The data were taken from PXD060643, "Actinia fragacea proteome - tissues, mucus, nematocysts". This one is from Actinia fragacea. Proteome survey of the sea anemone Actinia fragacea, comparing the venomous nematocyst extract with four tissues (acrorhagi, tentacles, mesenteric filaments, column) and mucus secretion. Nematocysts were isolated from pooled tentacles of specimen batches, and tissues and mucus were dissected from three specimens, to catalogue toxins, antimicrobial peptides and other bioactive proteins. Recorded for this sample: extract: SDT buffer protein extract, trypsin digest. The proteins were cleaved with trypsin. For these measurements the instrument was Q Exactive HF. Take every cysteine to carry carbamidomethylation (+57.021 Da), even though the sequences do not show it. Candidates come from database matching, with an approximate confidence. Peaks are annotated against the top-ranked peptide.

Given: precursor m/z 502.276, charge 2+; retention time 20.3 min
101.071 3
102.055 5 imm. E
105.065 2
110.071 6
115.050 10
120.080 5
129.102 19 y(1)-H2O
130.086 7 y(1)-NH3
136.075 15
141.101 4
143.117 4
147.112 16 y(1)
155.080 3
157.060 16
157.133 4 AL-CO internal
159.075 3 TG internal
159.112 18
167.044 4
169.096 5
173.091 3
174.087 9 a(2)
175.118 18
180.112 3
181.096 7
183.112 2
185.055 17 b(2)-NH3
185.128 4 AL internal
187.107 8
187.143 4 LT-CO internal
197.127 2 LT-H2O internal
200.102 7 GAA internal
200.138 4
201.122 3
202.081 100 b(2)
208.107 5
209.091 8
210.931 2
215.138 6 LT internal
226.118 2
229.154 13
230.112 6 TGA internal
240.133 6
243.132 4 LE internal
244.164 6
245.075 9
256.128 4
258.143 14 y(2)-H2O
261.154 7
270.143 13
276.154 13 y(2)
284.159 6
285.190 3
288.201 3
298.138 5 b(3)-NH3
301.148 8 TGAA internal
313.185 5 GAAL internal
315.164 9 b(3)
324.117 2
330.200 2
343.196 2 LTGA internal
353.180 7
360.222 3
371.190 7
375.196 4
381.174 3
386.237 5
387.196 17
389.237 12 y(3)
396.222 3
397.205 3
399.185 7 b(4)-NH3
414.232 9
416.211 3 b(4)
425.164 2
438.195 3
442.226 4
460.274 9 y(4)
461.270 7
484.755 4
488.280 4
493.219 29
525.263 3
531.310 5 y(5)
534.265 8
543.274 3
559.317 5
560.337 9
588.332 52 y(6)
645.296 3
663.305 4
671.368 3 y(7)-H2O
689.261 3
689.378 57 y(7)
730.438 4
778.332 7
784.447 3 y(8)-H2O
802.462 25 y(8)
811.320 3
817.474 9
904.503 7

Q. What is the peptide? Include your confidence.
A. SNLTGAALEK
How sure: 99%

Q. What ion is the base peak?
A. mz=202.081; ion=b(2); description=the first 2 residues (SN), charge 1+

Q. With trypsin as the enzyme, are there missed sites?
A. No, none.

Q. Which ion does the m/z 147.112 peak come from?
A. Assignment for m/z 147.112: y(1), i.e. the last residue (K), charge 1+.